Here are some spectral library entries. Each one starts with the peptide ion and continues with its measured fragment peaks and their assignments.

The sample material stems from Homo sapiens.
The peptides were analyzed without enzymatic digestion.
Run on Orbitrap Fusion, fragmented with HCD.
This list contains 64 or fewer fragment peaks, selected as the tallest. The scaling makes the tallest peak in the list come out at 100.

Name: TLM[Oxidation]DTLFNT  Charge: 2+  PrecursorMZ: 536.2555
86.097 (rel. 100.0) = imm(L/I), 299.064 (rel. 65.3), 120.081 (rel. 62.7) = imm(F), 527.254 (rel. 56.4) = parent-H2O++, 129.103 (rel. 42.7)
187.145 (rel. 38.4) = a2, 84.081 (rel. 32.7), 173.130 (rel. 30.6), 871.427 (rel. 22.8), 199.182 (rel. 21.2)
844.432 (rel. 20.0), 217.083 (rel. 18.8) = y2-NH3, 519.143 (rel. 18.6), 234.110 (rel. 18.6) = y2, 120.066 (rel. 16.8) = y1
503.112 (rel. 16.6), 415.040 (rel. 16.3), 216.099 (rel. 15.6) = y2-H2O, 838.409 (rel. 14.5) = b7, 201.125 (rel. 14.3)
87.056 (rel. 14.3) = imm(N), 215.141 (rel. 12.7) = b2, 167.056 (rel. 12.3), 691.338 (rel. 12.2) = b6, 344.979 (rel. 10.4)
263.072 (rel. 10.2) = int. M[Oxidation]D, 673.329 (rel. 9.5) = b6-H2O, 346.109 (rel. 8.5) = int. M[Oxidation]DT-H2O, 820.398 (rel. 8.4) = b7-H2O, 132.103 (rel. 8.3)
173.482 (rel. 8.0), 110.072 (rel. 7.8), 102.055 (rel. 7.6) = y1-H2O, 843.429 (rel. 7.3), 359.031 (rel. 7.3)
136.076 (rel. 7.2), 262.120 (rel. 7.1) = int. FN, 578.253 (rel. 7.0) = b5, 952.455 (rel. 7.0) = b8, 477.756 (rel. 6.8)
159.093 (rel. 6.7), 149.046 (rel. 6.6), 118.087 (rel. 6.6), 724.358 (rel. 6.4), 839.369 (rel. 6.3) = y7-H2O
233.166 (rel. 6.2) = int. LF-CO, 261.162 (rel. 6.1) = int. LF, 199.072 (rel. 6.1), 227.177 (rel. 6.0), 84.045 (rel. 6.0)
459.195 (rel. 6.0) = b4-H2O, 281.053 (rel. 5.9), 364.120 (rel. 5.9) = int. M[Oxidation]DT, 771.469 (rel. 5.9), 614.133 (rel. 5.8)
363.169 (rel. 5.8) = y3-H2O, 364.153 (rel. 5.7) = y3-NH3, 840.359 (rel. 5.5), 130.051 (rel. 5.5), 381.178 (rel. 5.4) = y3
101.071 (rel. 5.4), 841.432 (rel. 4.9), 246.183 (rel. 4.9), 566.850 (rel. 4.8)
How sure: confident

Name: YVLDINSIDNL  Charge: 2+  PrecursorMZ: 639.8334
235.144 (rel. 100.0) = a2, 136.076 (rel. 73.1) = imm(Y), 1148.549 (rel. 68.3), 263.139 (rel. 63.3) = b2, 604.335 (rel. 51.2) = b5
491.251 (rel. 40.7) = b4, 631.321 (rel. 38.8) = parent-NH3++, 229.118 (rel. 29.4) = y2-NH3, 675.331 (rel. 28.7) = y6, 918.493 (rel. 28.7) = b8
1033.519 (rel. 28.3) = b9, 805.409 (rel. 26.6) = b7, 298.140 (rel. 26.5) = int. SID-H2O, 718.377 (rel. 25.5) = b6, 1147.563 (rel. 25.1) = b10
361.172 (rel. 24.9) = y3, 132.102 (rel. 23.1) = y1, 246.145 (rel. 22.8) = y2, 630.828 (rel. 19.5) = parent-H2O++, 1016.522 (rel. 18.3) = y9
230.077 (rel. 18.2) = int. DN, 561.288 (rel. 17.9) = y5, 201.123 (rel. 16.2) = int. SI, 343.161 (rel. 15.9) = y3-H2O, 430.194 (rel. 15.6) = int. DINS
344.145 (rel. 14.1) = y3-NH3, 543.278 (rel. 13.8) = y5-H2O, 376.223 (rel. 13.6) = b3, 202.082 (rel. 13.3) = int. NS, 900.482 (rel. 11.9) = b8-H2O
658.305 (rel. 11.8) = y6-NH3, 574.286 (rel. 11.4), 173.128 (rel. 11.2) = int. SI-CO, 412.183 (rel. 11.0), 576.340 (rel. 10.5) = a5
87.055 (rel. 10.5) = imm(N), 787.400 (rel. 10.3) = b7-H2O, 212.092 (rel. 10.2), 315.166 (rel. 9.6) = int. INS, 228.134 (rel. 9.6) = y2-H2O
173.485 (rel. 9.5), 901.468 (rel. 9.1) = b8-NH3, 280.129 (rel. 8.9), 903.442 (rel. 8.6) = y8, 525.268 (rel. 8.5)
886.417 (rel. 8.4) = y8-NH3, 297.156 (rel. 8.1) = int. INS-H2O, 328.188 (rel. 7.6) = int. VLD, 545.222 (rel. 7.5), 612.797 (rel. 7.4)
183.113 (rel. 7.3) = int. SI-H2O, 129.102 (rel. 6.8), 1130.540 (rel. 6.8) = b10-NH3, 622.314 (rel. 6.7), 185.056 (rel. 6.5)
474.256 (rel. 6.5) = y4, 316.150 (rel. 6.4) = int. SID, 574.780 (rel. 6.3), 411.224 (rel. 6.2), 326.135 (rel. 5.9)
456.245 (rel. 5.8) = y4-H2O, 342.203 (rel. 5.6) = int. LDI, 635.362 (rel. 5.6), 526.254 (rel. 5.6)
How sure: confident

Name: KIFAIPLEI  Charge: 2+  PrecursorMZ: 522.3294
86.096 (rel. 100.0) = imm(L/I), 573.376 (rel. 99.8) = b5, 471.281 (rel. 57.2) = y4, 132.102 (rel. 55.2) = y1, 912.555 (rel. 54.8) = b8
84.081 (rel. 38.5) = imm(K-NH3), 243.134 (rel. 38.3) = y2-H2O, 783.512 (rel. 36.3) = b7, 120.081 (rel. 30.0) = imm(F), 108.044 (rel. 25.2)
205.118 (rel. 23.5), 340.187 (rel. 21.4) = int. PLE, 456.782 (rel. 18.1) = b8++, 102.055 (rel. 17.2) = imm(E), 211.144 (rel. 16.0) = int. IP
183.149 (rel. 15.6) = int. IP-CO, 300.062 (rel. 15.6), 197.128 (rel. 15.5), 859.416 (rel. 15.3), 118.086 (rel. 14.5)
545.382 (rel. 14.3) = a5, 129.102 (rel. 14.2), 301.059 (rel. 14.1), 505.103 (rel. 13.4), 299.062 (rel. 10.6)
197.165 (rel. 10.6), 670.428 (rel. 10.5) = b6, 460.292 (rel. 10.5) = b4, 157.133 (rel. 9.1) = int. AI-CO, 84.044 (rel. 8.7) = imm(E-H2O)
261.145 (rel. 7.4) = y2, 167.055 (rel. 7.4), 799.477 (rel. 7.1), 839.375 (rel. 6.8), 332.196 (rel. 6.7) = int. IFA
822.348 (rel. 6.6), 760.347 (rel. 6.4), 335.718 (rel. 6.3) = b6++, 173.487 (rel. 5.9), 219.113 (rel. 5.6) = int. FA
136.075 (rel. 5.6), 740.308 (rel. 5.3), 418.035 (rel. 5.1), 825.410 (rel. 4.9), 127.086 (rel. 4.8)
187.107 (rel. 4.8), 432.298 (rel. 4.8) = a4, 185.128 (rel. 4.8) = int. AI, 712.461 (rel. 4.5), 173.128 (rel. 4.5)
584.365 (rel. 4.5) = y5, 912.451 (rel. 4.4), 755.515 (rel. 4.4) = a7, 173.477 (rel. 4.4), 175.090 (rel. 4.4)
389.255 (rel. 4.4) = b3, 453.271 (rel. 3.7) = y4-H2O, 215.139 (rel. 3.5), 346.974 (rel. 3.5), 159.113 (rel. 3.5)
515.071 (rel. 3.5), 391.162 (rel. 3.4), 155.118 (rel. 3.4), 392.260 (rel. 3.3) = b7++
How sure: confident

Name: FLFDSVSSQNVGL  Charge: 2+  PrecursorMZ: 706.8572
120.080 (rel. 100.0) = imm(F), 173.480 (rel. 92.0), 189.123 (rel. 85.6) = y2, 709.356 (rel. 82.2) = b6, 612.799 (rel. 78.6)
704.356 (rel. 76.4) = y7, 1125.522 (rel. 76.1) = b10, 129.102 (rel. 71.9), 233.165 (rel. 68.2) = a2, 1224.588 (rel. 65.9) = b11
663.755 (rel. 56.4), 667.183 (rel. 49.6), 187.144 (rel. 49.2), 691.345 (rel. 47.5) = b6-H2O, 726.195 (rel. 46.2)
557.756 (rel. 45.9), 143.118 (rel. 45.5), 685.337 (rel. 44.7), 668.680 (rel. 44.5), 680.619 (rel. 43.7)
684.718 (rel. 43.2), 663.613 (rel. 42.8), 668.155 (rel. 40.8), 503.309 (rel. 38.8), 651.629 (rel. 37.7)
1005.615 (rel. 37.6), 792.696 (rel. 36.9), 708.833 (rel. 36.6), 687.698 (rel. 35.5), 624.370 (rel. 35.4)
721.899 (rel. 35.3), 132.102 (rel. 34.7) = y1, 173.128 (rel. 34.1), 516.240 (rel. 31.5), 678.087 (rel. 31.2)
670.008 (rel. 30.5), 669.497 (rel. 30.0), 690.384 (rel. 30.0), 696.451 (rel. 29.6), 631.577 (rel. 29.5)
686.302 (rel. 28.3), 621.458 (rel. 28.0), 695.385 (rel. 28.0), 677.519 (rel. 27.4), 136.076 (rel. 26.8)
716.310 (rel. 26.2), 695.632 (rel. 25.7), 683.346 (rel. 25.2), 598.803 (rel. 24.8), 1011.475 (rel. 24.7) = b9
548.343 (rel. 24.7), 621.513 (rel. 24.7), 563.263 (rel. 24.1), 687.324 (rel. 23.9) = y7-NH3, 556.760 (rel. 23.6)
329.933 (rel. 23.2), 634.047 (rel. 22.4), 656.135 (rel. 22.4), 694.666 (rel. 21.9), 186.124 (rel. 21.9)
261.160 (rel. 21.2) = b2, 661.497 (rel. 21.1), 617.325 (rel. 20.6) = y6, 215.139 (rel. 20.6)
How sure: confident

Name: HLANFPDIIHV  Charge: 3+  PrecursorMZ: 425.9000
120.081 (rel. 100.0) = imm(F), 436.231 (rel. 68.4) = b4, 110.071 (rel. 57.1) = imm(H), 693.393 (rel. 47.2) = y6, 347.200 (rel. 46.3) = y6++
583.299 (rel. 44.8) = b5, 251.150 (rel. 39.0) = b2, 255.145 (rel. 35.7) = y2, 223.156 (rel. 26.1) = a2, 596.341 (rel. 25.5) = y5
213.087 (rel. 21.6) = int. PD, 304.177 (rel. 16.8) = b3-H2O, 326.171 (rel. 11.8) = int. PDI, 555.304 (rel. 9.4) = a5, 368.229 (rel. 8.3) = y3
322.188 (rel. 8.1) = b3, 178.134 (rel. 7.5), 481.314 (rel. 7.4) = y4, 576.315 (rel. 6.9) = int. PDIIH, 538.281 (rel. 6.4)
566.273 (rel. 6.1) = b5-NH3, 408.236 (rel. 5.8) = a4, 209.140 (rel. 5.3), 572.793 (rel. 4.8), 237.135 (rel. 4.6) = y2-H2O
185.092 (rel. 4.4) = int. PD-CO, 138.066 (rel. 4.1), 201.123 (rel. 4.1) = int. DI-CO, 479.262 (rel. 3.9) = int. DIIH, 156.077 (rel. 3.4)
548.320 (rel. 3.4), 234.124 (rel. 3.3), 675.383 (rel. 3.3) = y6-H2O, 166.061 (rel. 3.2), 173.129 (rel. 3.0)
420.735 (rel. 3.0) = y7++, 439.255 (rel. 2.9) = int. PDII, 288.661 (rel. 2.8), 269.643 (rel. 2.8), 515.772 (rel. 2.6)
391.209 (rel. 2.6), 795.377 (rel. 2.5) = b7, 578.329 (rel. 2.4) = y5-H2O, 103.054 (rel. 2.3), 420.226 (rel. 2.3) = parent-NH3+++
364.234 (rel. 2.2) = int. IIH, 411.261 (rel. 2.2), 641.340 (rel. 1.9), 283.640 (rel. 1.9) = b5-NH3++, 778.352 (rel. 1.9) = b7-NH3
229.118 (rel. 1.8) = int. DI, 318.169 (rel. 1.8), 93.045 (rel. 1.8), 206.129 (rel. 1.7), 129.102 (rel. 1.7)
173.480 (rel. 1.7), 299.172 (rel. 1.6) = int. LAN, 594.326 (rel. 1.5), 565.289 (rel. 1.5) = b5-H2O, 338.195 (rel. 1.5) = y6-H2O++
405.220 (rel. 1.5), 398.882 (rel. 1.4), 419.897 (rel. 1.4) = parent-H2O+++, 451.252 (rel. 1.4)
How sure: confident

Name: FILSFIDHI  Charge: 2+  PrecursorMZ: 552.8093
844.453 (rel. 100.0) = y7, 233.165 (rel. 93.4) = a2, 120.081 (rel. 90.0) = imm(F), 86.096 (rel. 74.6) = imm(L/I), 261.160 (rel. 44.9) = b2
731.370 (rel. 37.6) = y6, 269.161 (rel. 22.4) = y2, 110.071 (rel. 20.8) = imm(H), 544.824 (rel. 18.8), 644.339 (rel. 15.1) = y5
384.187 (rel. 13.7) = y3, 253.093 (rel. 13.0) = int. DH, 89.059 (rel. 11.4), 133.086 (rel. 10.8), 713.360 (rel. 9.9) = y6-H2O
497.271 (rel. 8.1) = y4, 374.243 (rel. 7.5) = b3, 366.177 (rel. 7.2) = y3-H2O, 132.102 (rel. 6.3) = y1, 826.443 (rel. 5.8) = y7-H2O
173.128 (rel. 5.7) = int. LS-CO, 173.479 (rel. 5.5), 330.181 (rel. 5.3) = int. LSF-H2O, 526.809 (rel. 4.9), 223.155 (rel. 4.8)
685.364 (rel. 4.6), 177.112 (rel. 4.5), 136.075 (rel. 4.3), 201.123 (rel. 4.3) = int. LS, 957.538 (rel. 4.1) = y8
600.275 (rel. 4.1), 543.806 (rel. 3.7) = parent-H2O++, 225.098 (rel. 3.7) = int. DH-CO, 546.340 (rel. 3.4), 173.488 (rel. 3.4)
93.828 (rel. 3.4), 461.275 (rel. 3.2) = b4, 143.118 (rel. 3.2), 207.112 (rel. 3.2) = int. SF-CO, 87.044 (rel. 3.2)
199.180 (rel. 3.1) = int. IL-CO, 84.080 (rel. 3.1), 498.753 (rel. 3.1), 422.733 (rel. 3.0) = y7++, 99.044 (rel. 3.0)
549.966 (rel. 3.0), 236.066 (rel. 2.9), 178.134 (rel. 2.9), 235.108 (rel. 2.9) = int. SF, 495.143 (rel. 2.8)
543.036 (rel. 2.8), 156.076 (rel. 2.6), 693.157 (rel. 2.5), 227.175 (rel. 2.5) = int. IL, 348.192 (rel. 2.3) = int. LSF
129.102 (rel. 2.3), 319.112 (rel. 2.3), 251.150 (rel. 2.3) = y2-H2O, 654.539 (rel. 2.2), 533.059 (rel. 2.2)
657.016 (rel. 2.2), 126.715 (rel. 2.1), 695.351 (rel. 2.1), 101.060 (rel. 2.0)
How sure: confident